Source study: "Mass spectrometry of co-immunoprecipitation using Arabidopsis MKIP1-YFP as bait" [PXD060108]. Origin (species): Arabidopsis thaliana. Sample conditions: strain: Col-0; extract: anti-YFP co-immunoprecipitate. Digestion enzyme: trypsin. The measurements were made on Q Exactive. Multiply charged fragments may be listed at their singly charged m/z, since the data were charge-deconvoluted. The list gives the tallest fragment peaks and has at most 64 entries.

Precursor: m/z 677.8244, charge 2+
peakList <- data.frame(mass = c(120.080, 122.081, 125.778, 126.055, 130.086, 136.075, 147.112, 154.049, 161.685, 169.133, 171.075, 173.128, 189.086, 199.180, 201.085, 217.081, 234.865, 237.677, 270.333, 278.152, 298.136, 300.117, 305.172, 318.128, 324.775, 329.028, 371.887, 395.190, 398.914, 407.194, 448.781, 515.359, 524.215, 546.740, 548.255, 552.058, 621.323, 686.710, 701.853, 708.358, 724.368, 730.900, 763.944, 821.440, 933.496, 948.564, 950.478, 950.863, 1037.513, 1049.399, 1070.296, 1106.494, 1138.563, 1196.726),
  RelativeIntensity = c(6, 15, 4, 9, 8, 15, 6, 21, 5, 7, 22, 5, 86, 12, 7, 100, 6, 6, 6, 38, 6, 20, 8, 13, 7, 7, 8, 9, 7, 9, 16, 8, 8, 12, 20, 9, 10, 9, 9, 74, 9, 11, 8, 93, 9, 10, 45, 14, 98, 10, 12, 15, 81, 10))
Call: SETSELSTLEMK
Est. probability: 99%
Modifications: none
Formula: C55H95N13O24S
Theoretical neutral mass: 1353.6334 Da
Backbone bonds with an ion: 9 of 11
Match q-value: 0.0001
Residues whose order the peaks leave open: S1-E2, T8-L9
Peak labels:
y1: 147.112
y2: 278.152
y3: 407.194
y5: 621.323
y6: 708.358
y7: 821.440
y8: 950.478
y9: 1037.513
y10: 1138.563
b2: 217.081
b3: 318.128
y1-NH3: 130.086
b3-H2O: 300.117
a2: 189.086